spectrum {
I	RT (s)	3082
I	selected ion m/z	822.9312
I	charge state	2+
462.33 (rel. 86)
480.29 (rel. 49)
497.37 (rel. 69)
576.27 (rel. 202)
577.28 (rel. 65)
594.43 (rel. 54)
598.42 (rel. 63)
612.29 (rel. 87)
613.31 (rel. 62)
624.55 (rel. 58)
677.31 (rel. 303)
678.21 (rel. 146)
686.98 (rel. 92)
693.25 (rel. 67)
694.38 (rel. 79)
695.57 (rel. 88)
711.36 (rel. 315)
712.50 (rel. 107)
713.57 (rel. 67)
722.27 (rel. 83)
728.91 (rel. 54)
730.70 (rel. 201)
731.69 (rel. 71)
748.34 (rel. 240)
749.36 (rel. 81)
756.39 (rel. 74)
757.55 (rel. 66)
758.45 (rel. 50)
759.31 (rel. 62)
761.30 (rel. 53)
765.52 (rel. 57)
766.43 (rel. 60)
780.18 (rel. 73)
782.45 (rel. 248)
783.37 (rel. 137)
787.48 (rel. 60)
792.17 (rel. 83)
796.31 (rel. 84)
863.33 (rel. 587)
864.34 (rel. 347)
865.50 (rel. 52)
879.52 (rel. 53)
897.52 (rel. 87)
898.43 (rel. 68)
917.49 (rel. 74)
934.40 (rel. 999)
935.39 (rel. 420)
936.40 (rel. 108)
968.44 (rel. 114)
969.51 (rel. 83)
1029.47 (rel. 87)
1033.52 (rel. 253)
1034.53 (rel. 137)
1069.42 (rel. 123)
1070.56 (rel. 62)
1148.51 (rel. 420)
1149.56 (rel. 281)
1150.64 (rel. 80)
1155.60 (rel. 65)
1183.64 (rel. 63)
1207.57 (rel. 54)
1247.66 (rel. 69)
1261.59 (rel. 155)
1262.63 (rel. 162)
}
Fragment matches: [(934.40, "y9+"), (863.33, "y8+"), (935.39, "y9+ M+1"), (1148.51, "y11+"), (864.34, "y8+ M+1"), (711.36, "b7+"), (677.31, "y6+"), (1149.56, "y11+ M+1"), (1033.52, "y10+"), (782.45, "b8+"), (748.34, "y7+"), (576.27, "y5+"), (1261.59, "y12+"), (678.21, "y6+ M+1"), (783.37, "b8+ M+1"), (1034.53, "y10+ M+1"), (1069.42, "b11+"), (968.44, "b10+"), (712.50, "b7+ M+1"), (695.57, "y13++"), (897.52, "b9+"), (612.29, "b6+"), (462.33, "y4+"), (969.51, "b10+ M+1"), (749.36, "y7+ M+1"), (694.38, "b7-NH3+"), (497.37, "b5+"), (577.28, "y5+ M+1"), (1155.60, "a12+"), (1183.64, "b12+"), (1070.56, "b11+ M+1"), (787.48, "y15++"), (765.52, "b8-NH3+"), (879.52, "b9-H2O+"), (480.29, "b5-NH3+")]
ID: AIAQLDVADATNSISR (confidence 99%)
Precursor mass error: -0.0 ppm; Bond coverage: 11 of 15; Protein match: Structural maintenance of chromosome 3 protein (TCDM_06168, V5DDD6); Species: Trypanosoma cruzi; Observed mass: 1643.848 Da

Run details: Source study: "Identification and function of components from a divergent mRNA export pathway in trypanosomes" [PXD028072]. The sample was taken from Trypanosoma cruzi Dm28c. Experimental condition: strain: Dm28c; genotype: wild type. Cleaved with trypsin. Source instrument: LTQ Orbitrap XL ETD. Fragment masses are of low resolution, good to about 0.5 m/z.